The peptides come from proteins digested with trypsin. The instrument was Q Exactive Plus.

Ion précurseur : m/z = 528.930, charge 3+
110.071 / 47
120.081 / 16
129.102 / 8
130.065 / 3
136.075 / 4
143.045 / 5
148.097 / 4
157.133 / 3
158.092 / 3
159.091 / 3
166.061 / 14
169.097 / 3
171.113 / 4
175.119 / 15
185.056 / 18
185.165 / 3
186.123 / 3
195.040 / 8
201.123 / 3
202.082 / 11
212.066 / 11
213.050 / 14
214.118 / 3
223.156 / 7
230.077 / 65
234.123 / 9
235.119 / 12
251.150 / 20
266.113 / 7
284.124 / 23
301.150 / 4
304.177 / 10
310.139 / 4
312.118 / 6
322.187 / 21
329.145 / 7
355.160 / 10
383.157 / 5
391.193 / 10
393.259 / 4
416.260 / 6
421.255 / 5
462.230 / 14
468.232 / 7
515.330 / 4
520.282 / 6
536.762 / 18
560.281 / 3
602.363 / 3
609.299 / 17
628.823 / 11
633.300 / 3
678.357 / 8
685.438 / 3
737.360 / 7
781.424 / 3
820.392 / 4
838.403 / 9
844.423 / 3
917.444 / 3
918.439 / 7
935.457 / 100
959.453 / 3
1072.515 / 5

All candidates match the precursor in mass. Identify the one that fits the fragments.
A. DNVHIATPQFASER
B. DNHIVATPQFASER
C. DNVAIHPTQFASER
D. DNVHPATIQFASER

Pick C, DNVAIHPTQFASER. Matching the b and y ions to the spectrum gives 11 for A, 9 for B, 14 for C and 9 for D.

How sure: confident
Annotation: 110.07 -> H immonium; 120.08 -> F immonium; 158.09 -> y(1)-NH3; 171.11 -> internal VA; 175.12 -> y(1); 186.12 -> internal NV-CO; 202.08 -> a(2); 212.07 -> b(2)-H2O; 213.05 -> b(2)-NH3; 214.12 -> internal NV; 223.16 -> internal IH-CO; 230.08 -> b(2); 235.12 -> internal HP; 251.15 -> internal IH; 301.15 -> a(3); 312.12 -> b(3)-NH3; 322.19 -> internal AIH; 329.15 -> b(3); 383.16 -> b(4)-NH3; 391.19 -> y(3); 421.26 -> internal VAIH; 462.23 -> y(4); 468.23 -> y(8)++; 536.76 -> y(9)++; 609.30 -> y(5); 628.82 -> y(11)++; 633.30 -> b(6)-NH3; 678.36 -> y(12)++; 737.36 -> y(6); 820.39 -> y(7)-H2O; 838.40 -> y(7); 917.44 -> y(8)-H2O; 918.44 -> y(8)-NH3; 935.46 -> y(8); 959.45 -> b(9)-NH3; 1072.52 -> y(9)